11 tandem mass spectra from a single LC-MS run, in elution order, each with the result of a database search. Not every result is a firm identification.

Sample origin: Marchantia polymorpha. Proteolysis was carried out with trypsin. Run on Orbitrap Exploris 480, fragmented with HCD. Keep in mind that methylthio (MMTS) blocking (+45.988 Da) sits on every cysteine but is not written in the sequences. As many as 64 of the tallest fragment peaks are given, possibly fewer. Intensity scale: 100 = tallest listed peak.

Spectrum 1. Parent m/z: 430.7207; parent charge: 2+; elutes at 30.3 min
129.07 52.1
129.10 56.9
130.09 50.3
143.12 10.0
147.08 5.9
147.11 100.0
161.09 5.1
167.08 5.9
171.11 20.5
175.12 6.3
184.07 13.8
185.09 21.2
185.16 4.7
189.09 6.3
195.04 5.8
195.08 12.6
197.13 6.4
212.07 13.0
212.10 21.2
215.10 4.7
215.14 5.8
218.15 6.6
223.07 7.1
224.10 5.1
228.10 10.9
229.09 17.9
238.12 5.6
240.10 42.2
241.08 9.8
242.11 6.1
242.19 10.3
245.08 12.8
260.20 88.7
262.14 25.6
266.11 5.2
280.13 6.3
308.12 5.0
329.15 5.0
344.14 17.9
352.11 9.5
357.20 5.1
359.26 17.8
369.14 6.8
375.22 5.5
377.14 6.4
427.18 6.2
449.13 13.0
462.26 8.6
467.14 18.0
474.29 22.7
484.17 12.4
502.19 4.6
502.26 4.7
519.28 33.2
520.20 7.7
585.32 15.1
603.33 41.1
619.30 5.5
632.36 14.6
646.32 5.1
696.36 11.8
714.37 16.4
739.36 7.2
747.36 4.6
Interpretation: EQEDVLK
Estimated confidence: 0.95
Mods: none
Theoretical neutral mass: 859.4287 Da
Precursor error: -2.2 ppm
Matched intensity: 52%
Backbone bonds with an ion: 5 of 6
Precursor neutral mass: 859.427 Da
Explained peaks: 147.11 = y1; 260.20 = y2; 129.10 = y1-H2O; 130.09 = y1-NH3; 240.10 = b2-H2O; 603.33 = y5; 474.29 = y4; 344.14 = EDV internal; 359.26 = y3; 714.37 = y6-NH3; 585.32 = y5-H2O; 245.08 = ED internal; 484.17 = b4-H2O; 242.19 = y2-H2O; 241.08 = b2-NH3; 369.14 = b3-H2O; 357.20 = y6-H2O^2+; 215.10 = DV internal

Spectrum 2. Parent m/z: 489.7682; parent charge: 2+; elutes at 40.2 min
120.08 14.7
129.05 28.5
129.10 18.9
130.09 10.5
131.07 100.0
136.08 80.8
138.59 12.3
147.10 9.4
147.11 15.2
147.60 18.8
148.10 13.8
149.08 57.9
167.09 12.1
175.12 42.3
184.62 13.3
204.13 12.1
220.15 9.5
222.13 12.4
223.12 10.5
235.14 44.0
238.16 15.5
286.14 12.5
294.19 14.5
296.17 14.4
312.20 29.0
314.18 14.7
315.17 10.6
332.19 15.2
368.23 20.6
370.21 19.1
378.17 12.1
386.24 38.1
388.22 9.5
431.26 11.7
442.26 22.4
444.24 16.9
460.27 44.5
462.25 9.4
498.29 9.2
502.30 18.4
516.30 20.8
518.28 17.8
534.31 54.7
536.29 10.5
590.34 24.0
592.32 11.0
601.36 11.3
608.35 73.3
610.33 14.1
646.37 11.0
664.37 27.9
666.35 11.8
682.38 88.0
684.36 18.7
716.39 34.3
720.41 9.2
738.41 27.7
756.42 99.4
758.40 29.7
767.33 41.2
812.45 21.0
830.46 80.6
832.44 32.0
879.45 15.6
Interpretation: VYDVAVQGK
Estimated confidence: 0.90
Mods: none
Theoretical neutral mass: 977.5182 Da
Precursor error: +3.7 ppm
Matched intensity: 19%
Backbone bonds with an ion: 8 of 8
Precursor neutral mass: 977.522 Da
Explained peaks: 136.08 = immonium Y; 235.14 = a2; 716.39 = y7; 129.10 = y1-H2O; 502.30 = y5; 879.45 = y8; 147.11 = y1; 332.19 = y3; 314.18 = y3-H2O; 378.17 = b3; 204.13 = y2; 431.26 = y4; 601.36 = y6; 315.17 = y3-NH3; 130.09 = y1-NH3

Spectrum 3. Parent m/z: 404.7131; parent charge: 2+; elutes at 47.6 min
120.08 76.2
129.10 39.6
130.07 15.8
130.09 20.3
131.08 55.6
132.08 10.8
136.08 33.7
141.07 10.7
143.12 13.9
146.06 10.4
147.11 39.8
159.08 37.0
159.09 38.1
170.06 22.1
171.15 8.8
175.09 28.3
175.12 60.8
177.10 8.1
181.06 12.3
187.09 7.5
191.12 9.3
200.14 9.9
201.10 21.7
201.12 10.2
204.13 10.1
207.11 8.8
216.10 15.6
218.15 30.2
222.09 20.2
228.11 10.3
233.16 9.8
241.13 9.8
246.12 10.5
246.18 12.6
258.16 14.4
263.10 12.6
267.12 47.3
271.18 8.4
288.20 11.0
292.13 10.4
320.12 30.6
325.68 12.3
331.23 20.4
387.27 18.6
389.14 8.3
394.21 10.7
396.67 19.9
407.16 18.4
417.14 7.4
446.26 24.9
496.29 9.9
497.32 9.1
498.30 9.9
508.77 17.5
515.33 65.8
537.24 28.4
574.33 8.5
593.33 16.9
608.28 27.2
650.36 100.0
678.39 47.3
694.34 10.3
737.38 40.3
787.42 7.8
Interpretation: ASGFDLAK
Estimated confidence: 0.98
Mods: none
Theoretical neutral mass: 807.4127 Da
Precursor error: -1.3 ppm
Matched intensity: 43%
Backbone bonds with an ion: 7 of 7
Precursor neutral mass: 807.412 Da
Explained peaks: 650.36 = y6; 120.08 = immonium F; 131.08 = a2; 737.38 = y7; 147.11 = y1; 129.10 = y1-H2O; 159.08 = b2; 320.12 = GFD internal; 218.15 = y2; 446.26 = y4; 331.23 = y3; 130.09 = y1-NH3; 407.16 = SGFD internal; 593.33 = y5; 216.10 = b3; 141.07 = b2-H2O; 292.13 = SGF internal; 201.12 = y2-NH3; 200.14 = y2-H2O

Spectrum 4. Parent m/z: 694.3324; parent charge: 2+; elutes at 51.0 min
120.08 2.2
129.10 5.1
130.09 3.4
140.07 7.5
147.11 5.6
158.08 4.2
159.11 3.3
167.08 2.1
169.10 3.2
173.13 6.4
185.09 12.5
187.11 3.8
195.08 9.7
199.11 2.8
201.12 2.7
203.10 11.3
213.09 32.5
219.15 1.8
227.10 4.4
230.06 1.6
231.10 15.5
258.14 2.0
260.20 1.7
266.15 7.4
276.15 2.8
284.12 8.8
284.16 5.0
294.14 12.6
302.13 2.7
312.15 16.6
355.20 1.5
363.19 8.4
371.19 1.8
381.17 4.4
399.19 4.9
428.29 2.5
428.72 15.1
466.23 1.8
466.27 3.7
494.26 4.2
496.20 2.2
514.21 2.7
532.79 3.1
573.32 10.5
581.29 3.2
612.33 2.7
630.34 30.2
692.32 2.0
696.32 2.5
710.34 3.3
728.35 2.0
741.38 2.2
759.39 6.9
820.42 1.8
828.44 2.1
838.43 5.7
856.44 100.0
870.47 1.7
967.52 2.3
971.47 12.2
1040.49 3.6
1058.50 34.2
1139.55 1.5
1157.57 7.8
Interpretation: ETTEAPPGFWPR
Estimated confidence: 0.35
Not ruled out: anything else, 0.65
Precursor neutral mass: 1386.650 Da
Explained peaks: 856.44 = y7; 213.09 = b2-H2O; 231.10 = b2; 428.72 = y7^2+; 203.10 = a2; 284.12 = TEA-H2O internal; 1157.57 = y10; 266.15 = APP internal; 759.39 = y6; 399.19 = TEAP internal; 302.13 = TEA internal; 514.21 = b5-H2O; 120.08 = immonium F; 1139.55 = y10-H2O

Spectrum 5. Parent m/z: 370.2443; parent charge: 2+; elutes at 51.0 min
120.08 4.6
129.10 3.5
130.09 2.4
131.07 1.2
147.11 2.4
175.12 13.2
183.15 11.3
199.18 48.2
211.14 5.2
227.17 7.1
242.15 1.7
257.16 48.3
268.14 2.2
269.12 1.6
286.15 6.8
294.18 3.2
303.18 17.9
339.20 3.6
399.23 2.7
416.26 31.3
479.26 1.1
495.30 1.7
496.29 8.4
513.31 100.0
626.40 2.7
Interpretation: LLPVAAR
Estimated confidence: 0.25
Not ruled out: LLVPAAR, 0.15; anything else, 0.60
These differ by one swap of neighbours.
Precursor neutral mass: 738.474 Da
Explained peaks for the first candidate: 513.31 = y5; 257.16 = y5^2+; 199.18 = a2; 416.26 = y4; 175.12 = y1; 183.15 = LP-CO internal; 496.29 = y5-NH3; 227.17 = b2; 211.14 = LP internal; 339.20 = PVAA internal; 626.40 = y6; 399.23 = y4-NH3; 242.15 = VAA internal

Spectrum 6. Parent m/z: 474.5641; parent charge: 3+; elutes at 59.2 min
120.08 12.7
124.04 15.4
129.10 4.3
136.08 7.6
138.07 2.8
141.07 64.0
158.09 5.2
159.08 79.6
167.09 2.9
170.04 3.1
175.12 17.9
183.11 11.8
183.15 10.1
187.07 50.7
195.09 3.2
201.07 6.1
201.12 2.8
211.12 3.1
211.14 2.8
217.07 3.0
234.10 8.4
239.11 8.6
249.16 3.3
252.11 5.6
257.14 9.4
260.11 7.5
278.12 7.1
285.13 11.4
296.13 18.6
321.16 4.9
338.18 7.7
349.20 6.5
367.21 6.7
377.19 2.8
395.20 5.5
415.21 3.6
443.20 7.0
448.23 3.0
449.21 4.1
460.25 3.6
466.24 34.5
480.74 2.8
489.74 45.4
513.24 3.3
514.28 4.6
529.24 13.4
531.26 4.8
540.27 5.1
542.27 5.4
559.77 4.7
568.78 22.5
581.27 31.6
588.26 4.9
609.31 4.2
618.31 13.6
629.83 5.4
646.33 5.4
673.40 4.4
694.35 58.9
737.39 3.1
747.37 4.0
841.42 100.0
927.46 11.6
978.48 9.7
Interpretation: EHGKELFGDAYR
Estimated confidence: 0.30
Not ruled out: EHGKELFDGAYR, 0.25; anything else, 0.45
These differ by one swap of neighbours.
Precursor neutral mass: 1420.670 Da
Explained peaks for the first candidate: 841.42 = b7; 694.35 = b6; 581.27 = b5; 296.13 = a3; 175.12 = y1; 120.08 = immonium F; 239.11 = a2; 338.18 = y2; 136.08 = immonium Y; 158.09 = y1-NH3; 321.16 = y2-NH3

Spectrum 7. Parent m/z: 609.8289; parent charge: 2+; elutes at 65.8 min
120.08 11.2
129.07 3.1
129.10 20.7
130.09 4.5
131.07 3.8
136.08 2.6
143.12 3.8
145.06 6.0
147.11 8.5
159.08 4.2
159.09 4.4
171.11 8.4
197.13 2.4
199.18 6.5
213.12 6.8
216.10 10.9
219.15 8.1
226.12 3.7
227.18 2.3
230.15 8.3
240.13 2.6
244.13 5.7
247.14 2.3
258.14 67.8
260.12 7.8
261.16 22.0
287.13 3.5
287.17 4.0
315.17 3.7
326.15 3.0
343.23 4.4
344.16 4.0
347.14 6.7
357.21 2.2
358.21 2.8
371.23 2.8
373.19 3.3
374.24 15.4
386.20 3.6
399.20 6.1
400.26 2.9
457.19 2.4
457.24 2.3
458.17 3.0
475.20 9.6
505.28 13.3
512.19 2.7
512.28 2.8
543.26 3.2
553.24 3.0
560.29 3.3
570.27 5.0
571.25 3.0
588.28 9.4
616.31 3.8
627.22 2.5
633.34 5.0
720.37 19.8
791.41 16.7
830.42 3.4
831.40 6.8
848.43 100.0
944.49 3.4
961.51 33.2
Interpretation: SGIIGASQMLNK
Estimated confidence: 0.99
Mods: none
Theoretical neutral mass: 1217.6438 Da
Precursor error: -0.5 ppm
Matched intensity: 77%
Backbone bonds with an ion: 10 of 11
Precursor neutral mass: 1217.643 Da
Explained peaks: 848.43 = y8; 258.14 = b3; 961.51 = y9; 261.16 = y2; 129.10 = y1-H2O; 720.37 = y6; 791.41 = y7; 374.24 = y3; 505.28 = y4; 216.10 = SQ internal; 147.11 = y1; 171.11 = GI internal; 230.15 = a3; 831.40 = y8-NH3; 347.14 = SQM internal; 199.18 = II-CO internal; 145.06 = b2; 244.13 = y2-NH3; 633.34 = y5; 130.09 = y1-NH3; 343.23 = a4; 159.08 = AS internal; 344.16 = GASQ internal; 616.31 = y5-NH3; 143.12 = GI-CO internal; 287.13 = ASQ internal; 944.49 = y9-NH3; 830.42 = y8-H2O; 373.19 = QML internal; 129.07 = GA internal; 371.23 = b4; 240.13 = b3-H2O; 227.18 = II internal; 357.21 = y3-NH3

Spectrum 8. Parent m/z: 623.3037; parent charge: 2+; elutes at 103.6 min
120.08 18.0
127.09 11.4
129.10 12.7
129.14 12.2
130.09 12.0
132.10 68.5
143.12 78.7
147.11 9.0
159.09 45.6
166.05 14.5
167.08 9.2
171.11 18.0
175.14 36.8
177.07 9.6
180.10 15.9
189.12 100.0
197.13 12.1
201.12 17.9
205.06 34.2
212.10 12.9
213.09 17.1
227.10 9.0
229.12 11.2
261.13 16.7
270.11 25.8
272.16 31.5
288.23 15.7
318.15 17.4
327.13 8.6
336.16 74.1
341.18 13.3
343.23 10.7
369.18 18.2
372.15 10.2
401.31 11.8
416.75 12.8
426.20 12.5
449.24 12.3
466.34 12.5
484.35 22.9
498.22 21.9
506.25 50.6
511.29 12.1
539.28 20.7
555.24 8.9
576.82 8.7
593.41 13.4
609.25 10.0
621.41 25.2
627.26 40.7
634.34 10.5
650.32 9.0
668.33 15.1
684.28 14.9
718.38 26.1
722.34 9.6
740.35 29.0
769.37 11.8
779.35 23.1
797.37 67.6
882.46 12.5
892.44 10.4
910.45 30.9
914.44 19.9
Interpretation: no reliable match
Precursor neutral mass: 1244.593 Da

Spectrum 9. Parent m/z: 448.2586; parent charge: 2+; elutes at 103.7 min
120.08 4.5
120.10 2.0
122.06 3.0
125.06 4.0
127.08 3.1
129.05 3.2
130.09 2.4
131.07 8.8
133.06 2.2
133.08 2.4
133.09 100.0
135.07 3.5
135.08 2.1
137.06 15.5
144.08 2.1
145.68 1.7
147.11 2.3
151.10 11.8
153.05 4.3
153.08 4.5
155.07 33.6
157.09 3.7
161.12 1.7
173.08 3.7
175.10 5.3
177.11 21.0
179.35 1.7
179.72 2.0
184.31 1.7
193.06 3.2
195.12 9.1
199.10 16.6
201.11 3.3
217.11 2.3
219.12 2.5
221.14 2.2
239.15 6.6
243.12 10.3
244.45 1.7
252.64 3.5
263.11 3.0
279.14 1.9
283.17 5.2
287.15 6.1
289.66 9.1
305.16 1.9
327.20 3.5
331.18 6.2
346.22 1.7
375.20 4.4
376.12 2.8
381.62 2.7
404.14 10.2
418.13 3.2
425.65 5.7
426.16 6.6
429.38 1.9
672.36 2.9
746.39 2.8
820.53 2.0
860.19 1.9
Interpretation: no reliable match
Precursor neutral mass: 894.503 Da

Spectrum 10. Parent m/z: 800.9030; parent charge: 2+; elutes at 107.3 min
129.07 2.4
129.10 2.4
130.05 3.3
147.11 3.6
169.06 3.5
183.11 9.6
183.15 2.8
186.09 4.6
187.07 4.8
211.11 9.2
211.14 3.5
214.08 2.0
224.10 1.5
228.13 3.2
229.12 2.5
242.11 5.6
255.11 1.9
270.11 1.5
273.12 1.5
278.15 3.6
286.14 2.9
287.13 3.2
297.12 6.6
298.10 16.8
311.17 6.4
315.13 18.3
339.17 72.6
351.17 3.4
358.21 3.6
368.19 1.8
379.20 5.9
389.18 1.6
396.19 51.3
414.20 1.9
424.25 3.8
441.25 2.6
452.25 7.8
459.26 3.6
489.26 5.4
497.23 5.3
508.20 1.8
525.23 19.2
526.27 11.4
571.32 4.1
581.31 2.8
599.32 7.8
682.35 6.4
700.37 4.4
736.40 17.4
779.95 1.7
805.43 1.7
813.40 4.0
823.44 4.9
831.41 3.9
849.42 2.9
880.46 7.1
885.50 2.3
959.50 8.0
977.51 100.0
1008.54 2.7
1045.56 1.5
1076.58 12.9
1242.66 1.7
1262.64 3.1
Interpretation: [-17.0265]-QVQGEVPGSPIFTMK
Estimated confidence: 0.99
Mods: cyclisation to pyroglutamate on the N-terminus
Theoretical neutral mass: 1599.7967 Da
Precursor error: -3.3 ppm
Matched intensity: 84%
Backbone bonds with an ion: 12 of 14
Precursor neutral mass: 1599.791 Da
Explained peaks: 977.51 = y9; 339.17 = b3; 396.19 = b4; 525.23 = b5; 315.13 = QGE internal; 736.40 = y6; 1076.58 = y10; 526.27 = y4; 183.11 = a2; 211.11 = b2; 959.50 = y9-H2O; 599.32 = PGSPIF internal; 452.25 = PGSPI internal; 880.46 = y8; 297.12 = QGE-H2O internal; 311.17 = a3; 379.20 = y3; 242.11 = PGS internal; 489.26 = y9^2+; 497.23 = a5; 823.44 = y7; 187.07 = GE internal; 186.09 = QG internal; 278.15 = y2; 358.21 = PIF internal; 147.11 = y1; 459.26 = PIFT internal; 211.14 = PI internal; 169.06 = GE-H2O internal; 228.13 = VQ internal; 1262.64 = y12; 286.14 = GEV internal; 183.15 = PI-CO internal; 229.12 = EV internal; 129.10 = y1-H2O; 414.20 = VQGE internal; 508.20 = b5-NH3; 368.19 = a4; 805.43 = y7-H2O; 224.10 = PGS-H2O internal

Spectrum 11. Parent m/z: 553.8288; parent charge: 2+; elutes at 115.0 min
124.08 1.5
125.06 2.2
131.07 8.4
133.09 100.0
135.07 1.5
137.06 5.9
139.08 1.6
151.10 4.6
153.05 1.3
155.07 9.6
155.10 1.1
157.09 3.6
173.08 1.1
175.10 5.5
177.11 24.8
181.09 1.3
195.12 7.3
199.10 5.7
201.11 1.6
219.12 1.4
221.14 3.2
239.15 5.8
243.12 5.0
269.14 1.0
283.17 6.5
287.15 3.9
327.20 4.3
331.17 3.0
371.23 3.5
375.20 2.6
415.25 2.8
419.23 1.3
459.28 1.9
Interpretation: no peptide assigned
Precursor neutral mass: 1105.643 Da